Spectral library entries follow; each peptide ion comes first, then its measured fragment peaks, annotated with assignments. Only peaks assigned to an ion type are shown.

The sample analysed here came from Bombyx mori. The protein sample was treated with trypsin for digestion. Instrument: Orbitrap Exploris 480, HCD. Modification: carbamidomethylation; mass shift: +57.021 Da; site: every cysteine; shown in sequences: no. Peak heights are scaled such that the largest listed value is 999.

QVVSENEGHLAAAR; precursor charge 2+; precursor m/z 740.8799
<p m="175.120" h="372"/>(y(1))  <p m="200.140" h="933"/>(a(2))  <p m="210.123" h="216"/>(b(2)-H2O)  <p m="228.135" h="561"/>(b(2))  <p m="246.155" h="154"/>(y(2))  <p m="309.192" h="177"/>(b(3)-H2O)  <p m="310.177" h="427"/>(b(3)-NH3)  <p m="317.194" h="154"/>(y(3))  <p m="327.201" h="191"/>(b(3))  <p m="388.230" h="227"/>(y(4))
<p m="469.746" h="75"/>(y(9)++)  <p m="501.315" h="195"/>(y(5))  <p m="525.265" h="94"/>(b(5)-H2O)  <p m="577.777" h="153"/>(y(11)++)  <p m="618.802" h="66"/>(y(12)-NH3++)  <p m="627.305" h="99"/>(y(12)++)  <p m="638.371" h="121"/>(y(6))  <p m="695.398" h="482"/>(y(7))  <p m="731.883" h="282"/>(p-H2O++)  <p m="732.373" h="429"/>(p-NH3++)
<p m="824.436" h="204"/>(y(8))  <p m="938.485" h="399"/>(y(9))  <p m="980.429" h="88"/>(b(9))  <p m="1067.520" h="233"/>(y(10))  <p m="1154.557" h="999"/>(y(11))  <p m="1253.626" h="869"/>(y(12))
Match probability: 0.99

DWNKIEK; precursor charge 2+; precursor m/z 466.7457
<p m="101.108" h="34"/>(Imm-K)  <p m="102.055" h="70"/>(Imm-E)  <p m="129.102" h="999"/>(y(1)-H2O)  <p m="130.086" h="342"/>(y(1)-NH3)  <p m="147.113" h="422"/>(y(1))  <p m="159.093" h="43"/>(Imm-W)  <p m="258.145" h="98"/>(y(2)-H2O)  <p m="274.119" h="225"/>(a(2))  <p m="276.156" h="75"/>(y(2))  <p m="284.102" h="42"/>(b(2)-H2O)
<p m="302.114" h="77"/>(b(2))  <p m="356.230" h="58"/>(NKI internal)  <p m="389.238" h="53"/>(y(3))  <p m="517.336" h="34"/>(y(4))  <p m="614.353" h="30"/>(y(5)-NH3)  <p m="631.378" h="141"/>(y(5))
Match probability: 0.99

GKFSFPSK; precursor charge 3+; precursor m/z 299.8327
<p m="101.107" h="16"/>(Imm-K)  <p m="120.081" h="999"/>(Imm-F)  <p m="129.102" h="233"/>(y(1)-H2O)  <p m="130.086" h="85"/>(y(1)-NH3)  <p m="147.113" h="156"/>(y(1))  <p m="157.097" h="70"/>(y(3)-H2O++)  <p m="166.103" h="144"/>(y(3)++)  <p m="169.097" h="12"/>(b(2)-NH3)  <p m="185.092" h="57"/>(PS internal)  <p m="186.124" h="54"/>(b(2))
<p m="207.113" h="27"/>(FS-CO internal)  <p m="216.135" h="63"/>(y(2)-H2O)  <p m="234.145" h="300"/>(y(2))  <p m="235.108" h="19"/>(FS internal)  <p m="313.188" h="33"/>(y(3)-H2O)  <p m="315.182" h="70"/>(b(3)-H2O)  <p m="331.198" h="251"/>(y(3))  <p m="333.195" h="24"/>(b(3))  <p m="363.204" h="17"/>(KFS internal)  <p m="392.227" h="14"/>(a(4))
<p m="402.214" h="34"/>(b(4)-H2O)  <p m="420.225" h="91"/>(b(4))
Match probability: 0.99

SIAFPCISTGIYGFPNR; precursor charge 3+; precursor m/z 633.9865
<p m="158.093" h="98"/>(y(1)-NH3)  <p m="173.129" h="999"/>(a(2))  <p m="175.119" h="674"/>(y(1))  <p m="201.124" h="604"/>(b(2))  <p m="272.163" h="380"/>(b(3))  <p m="369.188" h="219"/>(y(3)-NH3)  <p m="371.175" h="190"/>(PCI internal)  <p m="386.216" h="447"/>(y(3))  <p m="458.207" h="98"/>(PCIS internal)  <p m="533.284" h="178"/>(y(4))
<p m="573.277" h="106"/>(y(5)-NH3)  <p m="590.307" h="813"/>(y(5))  <p m="658.311" h="128"/>(b(6)-H2O)  <p m="753.371" h="809"/>(y(6))  <p m="923.481" h="185"/>(y(8))  <p m="1024.529" h="135"/>(y(9))  <p m="1111.565" h="202"/>(y(10))  <p m="1224.636" h="113"/>(y(11))
Match probability: 0.99